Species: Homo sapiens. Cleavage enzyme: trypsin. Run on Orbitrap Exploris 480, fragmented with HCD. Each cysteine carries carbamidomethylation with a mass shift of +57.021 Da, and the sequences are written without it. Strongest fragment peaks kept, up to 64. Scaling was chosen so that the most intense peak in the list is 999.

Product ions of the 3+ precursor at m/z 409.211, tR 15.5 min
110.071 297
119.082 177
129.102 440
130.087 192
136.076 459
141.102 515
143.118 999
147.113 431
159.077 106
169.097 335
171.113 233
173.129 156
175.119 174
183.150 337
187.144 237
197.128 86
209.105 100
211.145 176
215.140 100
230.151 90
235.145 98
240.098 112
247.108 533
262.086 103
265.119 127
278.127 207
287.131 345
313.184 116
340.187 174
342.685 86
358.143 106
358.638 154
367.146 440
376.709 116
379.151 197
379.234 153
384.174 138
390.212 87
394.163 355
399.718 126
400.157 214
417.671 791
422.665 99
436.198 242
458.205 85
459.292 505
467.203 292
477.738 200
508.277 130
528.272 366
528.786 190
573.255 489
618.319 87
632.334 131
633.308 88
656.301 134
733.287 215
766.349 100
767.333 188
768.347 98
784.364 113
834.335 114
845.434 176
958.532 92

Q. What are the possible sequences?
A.
1. AVTGLQQEHDK - 0.99

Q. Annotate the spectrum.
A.
110.071: imm. H
129.102: y1-H2O
130.087: y1-NH3
143.118: a2
147.113: y1
171.113: b2
384.174: y6-NH3^2
477.738: y8^2
656.301: y5
766.349: y6-H2O
767.333: y6-NH3
784.364: y6
Probably co-isolated: EYVTCHTCR/3 at m/z 409.17, with y1 175.119, y3 436.198, y4 573.255, y5 733.287, y6 834.335